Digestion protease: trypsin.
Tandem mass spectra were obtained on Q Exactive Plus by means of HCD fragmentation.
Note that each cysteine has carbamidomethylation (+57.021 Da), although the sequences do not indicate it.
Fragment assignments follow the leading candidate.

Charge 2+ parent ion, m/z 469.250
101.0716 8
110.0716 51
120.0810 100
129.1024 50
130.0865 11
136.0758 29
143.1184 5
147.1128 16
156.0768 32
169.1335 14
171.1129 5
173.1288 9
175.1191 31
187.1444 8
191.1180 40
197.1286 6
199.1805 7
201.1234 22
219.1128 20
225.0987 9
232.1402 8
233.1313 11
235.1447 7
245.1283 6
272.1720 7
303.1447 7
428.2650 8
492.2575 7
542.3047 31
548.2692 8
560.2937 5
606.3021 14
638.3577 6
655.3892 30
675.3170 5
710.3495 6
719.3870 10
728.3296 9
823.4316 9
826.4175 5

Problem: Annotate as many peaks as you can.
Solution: 175.1191 (y1 +R), 492.2575 (y4 +AVM[+15.9949]), 606.3021 (y5 +N), 719.3870 (y6 +L), 219.1128 (b2 +AF), 428.2650 (y4-64), 542.3047 (y5-64), 655.3892 (y6-64), 191.1180 (a2), 120.0810 (imm. F)

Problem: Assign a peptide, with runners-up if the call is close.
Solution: AFLNAVM[+15.9949]R
Assignment confidence: firm

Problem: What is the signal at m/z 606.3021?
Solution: m/z 606.3021 is y5: the last 5 residues (NAVMR), charge 1+.

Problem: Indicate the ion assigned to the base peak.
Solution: m/z 120.0810 is assigned as imm. F, that is, the immonium ion of phenylalanine.

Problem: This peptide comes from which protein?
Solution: Chromodomain-helicase-DNA-binding protein 3 (CHD3, Q12873), residues 1419 to 1426.